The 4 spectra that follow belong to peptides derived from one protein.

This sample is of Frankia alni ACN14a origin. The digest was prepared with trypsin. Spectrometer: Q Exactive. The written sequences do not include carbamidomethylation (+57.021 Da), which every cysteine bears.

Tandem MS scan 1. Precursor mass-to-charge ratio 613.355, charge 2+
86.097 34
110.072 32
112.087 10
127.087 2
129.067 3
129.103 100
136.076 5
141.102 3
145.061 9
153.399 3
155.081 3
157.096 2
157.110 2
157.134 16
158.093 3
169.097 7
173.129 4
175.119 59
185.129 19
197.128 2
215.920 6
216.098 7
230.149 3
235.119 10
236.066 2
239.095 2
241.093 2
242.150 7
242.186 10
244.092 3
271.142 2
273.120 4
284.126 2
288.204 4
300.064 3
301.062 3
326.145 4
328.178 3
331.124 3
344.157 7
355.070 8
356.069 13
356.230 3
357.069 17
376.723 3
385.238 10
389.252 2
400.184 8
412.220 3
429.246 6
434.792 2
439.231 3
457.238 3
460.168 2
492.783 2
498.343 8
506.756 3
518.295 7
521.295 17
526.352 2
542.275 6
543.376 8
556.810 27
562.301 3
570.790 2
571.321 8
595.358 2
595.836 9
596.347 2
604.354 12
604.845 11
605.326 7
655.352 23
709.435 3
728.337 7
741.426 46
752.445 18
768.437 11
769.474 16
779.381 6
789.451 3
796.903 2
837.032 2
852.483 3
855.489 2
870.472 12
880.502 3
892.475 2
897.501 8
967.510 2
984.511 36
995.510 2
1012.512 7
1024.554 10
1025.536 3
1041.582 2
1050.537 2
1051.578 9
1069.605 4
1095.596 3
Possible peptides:
  LAGSGAPELVRR 0.99
Marked peaks: {"y1": 175.119, "y4": 543.376, "y6": 769.474, "y6++": 385.238, "y9++": 492.783, "y10": 1041.582, "y10++": 521.295, "y11++": 556.810, "b2": 185.129, "b3": 242.150, "b6": 457.238, "y1-H2O": 157.110, "y1-NH3": 158.093, "y4-NH3": 526.352, "y6-NH3": 752.445, "y6-NH3++": 376.723, "y8-NH3": 880.502, "y10-NH3": 1024.554, "y11-NH3": 1095.596, "b6-H2O": 439.231, "a2": 157.134, "a6": 429.246, "precursor-H2O++": 604.354, "precursor-NH3++": 604.845, "AGSG internal": 273.120, "PELVR internal": 595.358, "imm. L/I": 86.097, "imm. R-NH3": 112.087}
Further peaks fit a co-eluting peptide: SGADELHETLR, 2+, precursor 614.30. Ions: b2 145.061, b3 216.098, y2 288.204, b4 331.124, y3 389.252, b5 460.168, y4 518.295, y5 655.352, y6 768.437, y8 1012.512

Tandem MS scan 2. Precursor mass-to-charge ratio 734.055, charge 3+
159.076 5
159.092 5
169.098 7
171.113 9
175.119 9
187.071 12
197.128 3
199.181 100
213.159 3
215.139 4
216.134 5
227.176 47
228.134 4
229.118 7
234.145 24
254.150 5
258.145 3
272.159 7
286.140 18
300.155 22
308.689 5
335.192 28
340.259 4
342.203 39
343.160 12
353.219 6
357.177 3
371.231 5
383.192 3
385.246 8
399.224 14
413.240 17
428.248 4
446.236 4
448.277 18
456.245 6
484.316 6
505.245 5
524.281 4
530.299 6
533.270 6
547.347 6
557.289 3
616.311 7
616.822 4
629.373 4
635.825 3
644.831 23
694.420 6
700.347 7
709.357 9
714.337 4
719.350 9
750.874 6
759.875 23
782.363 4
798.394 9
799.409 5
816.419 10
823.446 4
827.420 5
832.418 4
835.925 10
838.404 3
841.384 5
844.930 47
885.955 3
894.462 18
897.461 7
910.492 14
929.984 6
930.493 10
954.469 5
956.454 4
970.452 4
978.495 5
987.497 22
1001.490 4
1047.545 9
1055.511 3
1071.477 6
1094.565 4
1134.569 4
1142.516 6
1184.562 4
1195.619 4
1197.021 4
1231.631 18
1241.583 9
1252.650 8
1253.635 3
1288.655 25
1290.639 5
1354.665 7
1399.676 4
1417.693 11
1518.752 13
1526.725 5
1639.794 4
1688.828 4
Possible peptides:
  LLDAVGLTEGPSHSEFVLTSK 0.99
Marked peaks: {"y2": 234.145, "y3": 335.192, "y4": 448.277, "y5": 547.347, "y6": 694.420, "y7": 823.446, "y8": 910.492, "y9": 1047.545, "y9++": 524.281, "y10": 1134.569, "y11": 1231.631, "y11++": 616.311, "y12": 1288.655, "y12++": 644.831, "y13": 1417.693, "y13++": 709.357, "y14": 1518.752, "y14++": 759.875, "y15++": 816.419, "y16++": 844.930, "y17++": 894.462, "y18++": 929.984, "y19++": 987.497, "b2": 227.176, "b3": 342.203, "b4": 413.240, "b16++": 827.420, "y2-H2O": 216.134, "y3-H2O++": 159.092, "y12-H2O++": 635.825, "y13-H2O": 1399.676, "y13-H2O++": 700.347, "y14-H2O++": 750.874, "y16-H2O++": 835.925, "y17-NH3++": 885.955, "y19-H2O++": 978.495, "a2": 199.181, "a4": 385.246, "DA-CO internal": 159.076, "AV internal": 171.113, "DA internal": 187.071, "LT-H2O internal": 197.128, "VL internal": 213.159, "LT internal": 215.139, "AVG internal": 228.134, "LD internal": 229.118, "GLT-H2O internal": 254.150, "GLT internal": 272.159, "DAV internal": 286.140, "LDA internal": 300.155, "DAVG internal": 343.160, "VGLT internal": 371.231, "LDAV internal": 399.224, "y18++ 13C": 930.493}

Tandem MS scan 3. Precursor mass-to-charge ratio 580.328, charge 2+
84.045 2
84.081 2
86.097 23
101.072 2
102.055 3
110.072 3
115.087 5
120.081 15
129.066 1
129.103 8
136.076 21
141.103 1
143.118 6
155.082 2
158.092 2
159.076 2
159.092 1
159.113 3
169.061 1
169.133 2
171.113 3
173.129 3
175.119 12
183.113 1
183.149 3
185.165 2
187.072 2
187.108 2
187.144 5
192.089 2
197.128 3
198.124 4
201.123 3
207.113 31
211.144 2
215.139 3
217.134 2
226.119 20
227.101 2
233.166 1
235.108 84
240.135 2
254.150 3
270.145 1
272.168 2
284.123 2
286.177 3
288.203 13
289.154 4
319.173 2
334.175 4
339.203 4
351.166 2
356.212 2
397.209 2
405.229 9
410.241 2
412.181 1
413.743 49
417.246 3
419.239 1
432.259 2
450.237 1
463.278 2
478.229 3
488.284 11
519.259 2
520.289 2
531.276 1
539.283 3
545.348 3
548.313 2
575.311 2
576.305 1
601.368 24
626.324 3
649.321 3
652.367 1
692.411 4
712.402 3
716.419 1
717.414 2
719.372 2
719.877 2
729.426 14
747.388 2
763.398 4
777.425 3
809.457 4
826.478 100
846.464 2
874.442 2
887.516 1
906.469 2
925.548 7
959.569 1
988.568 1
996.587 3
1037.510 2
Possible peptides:
  YAVPQLAELR 0.99
Marked peaks: {"y1": 175.119, "y2": 288.203, "y3": 417.246, "y4": 488.284, "y5": 601.368, "y6": 729.426, "y7": 826.478, "y7++": 413.743, "y8": 925.548, "y8++": 463.278, "y9": 996.587, "b2": 235.108, "b3": 334.175, "y1-NH3": 158.092, "y6-NH3": 712.402, "y6-H2O++": 356.212, "y7-NH3": 809.457, "y7-NH3++": 405.229, "a2": 207.113, "AV-CO internal": 143.118, "VP-CO internal": 169.133, "AV internal": 171.113, "VP internal": 197.128, "PQ-CO internal": 198.124, "PQ internal": 226.119, "PQL internal": 339.203, "PQLA internal": 410.241, "PQLAE internal": 539.283, "PQLAEL internal": 652.367, "imm. E-H2O": 84.045, "imm. L/I": 86.097, "imm. Q": 101.072, "imm. E": 102.055, "imm. Y": 136.076}
Further peaks fit a co-eluting peptide: EGISVTLMEKETFPR, 3+, precursor 579.63. Ions: b2 187.072, y3 419.239, y4 520.289, y6 777.425, y7 906.469, y8 1037.510

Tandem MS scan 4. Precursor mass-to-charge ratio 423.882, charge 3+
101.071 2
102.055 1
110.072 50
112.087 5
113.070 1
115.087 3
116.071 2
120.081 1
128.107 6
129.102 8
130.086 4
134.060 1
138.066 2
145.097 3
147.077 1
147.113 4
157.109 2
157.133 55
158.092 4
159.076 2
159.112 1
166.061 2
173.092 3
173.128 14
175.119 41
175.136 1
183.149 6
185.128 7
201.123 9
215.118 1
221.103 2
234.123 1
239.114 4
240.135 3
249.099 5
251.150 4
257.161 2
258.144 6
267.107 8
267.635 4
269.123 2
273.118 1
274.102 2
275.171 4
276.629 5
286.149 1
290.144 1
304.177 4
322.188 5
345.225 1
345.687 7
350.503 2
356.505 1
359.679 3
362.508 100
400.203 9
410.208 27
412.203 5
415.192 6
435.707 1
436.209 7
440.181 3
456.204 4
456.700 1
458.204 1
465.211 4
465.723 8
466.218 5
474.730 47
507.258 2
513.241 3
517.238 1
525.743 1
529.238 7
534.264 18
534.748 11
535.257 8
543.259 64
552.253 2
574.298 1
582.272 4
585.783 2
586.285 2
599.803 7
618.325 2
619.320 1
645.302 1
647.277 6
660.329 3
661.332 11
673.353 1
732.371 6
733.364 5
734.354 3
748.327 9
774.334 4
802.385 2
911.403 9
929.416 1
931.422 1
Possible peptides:
  ALHEERPFDR 0.99
Marked peaks: {"y1": 175.119, "y2": 290.144, "y4": 534.264, "y4++": 267.635, "y5++": 345.687, "y6++": 410.208, "y7++": 474.730, "y8++": 543.259, "y8+++": 362.508, "y9++": 599.803, "y9+++": 400.203, "b2": 185.128, "b3": 322.188, "y1-H2O": 157.109, "y1-NH3": 158.092, "y2-NH3": 273.118, "y4-NH3": 517.238, "y6-NH3": 802.385, "y7-NH3": 931.422, "y7-H2O++": 465.723, "y7-NH3++": 466.218, "y8-NH3++": 534.748, "b3-H2O": 304.177, "a2": 157.133, "HE-CO internal": 239.114, "HE-H2O internal": 249.099, "LH internal": 251.150, "HE internal": 267.107, "ER internal": 286.149, "EER internal": 415.192, "HEER internal": 552.253, "imm. E": 102.055, "imm. H": 110.072, "imm. R-NH3": 112.087, "imm. F": 120.081}

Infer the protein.
ATP-grasp domain-containing protein (FRAAL4687, Q0RGQ7).

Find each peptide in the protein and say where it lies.
ALHEERPFDR (63-72), YAVPQLAELR (228-237), LLDAVGLTEGPSHSEFVLTSK (243-263), LAGSGAPELVRR (274-285).

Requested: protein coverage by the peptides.
53 out of 417 residues (13%).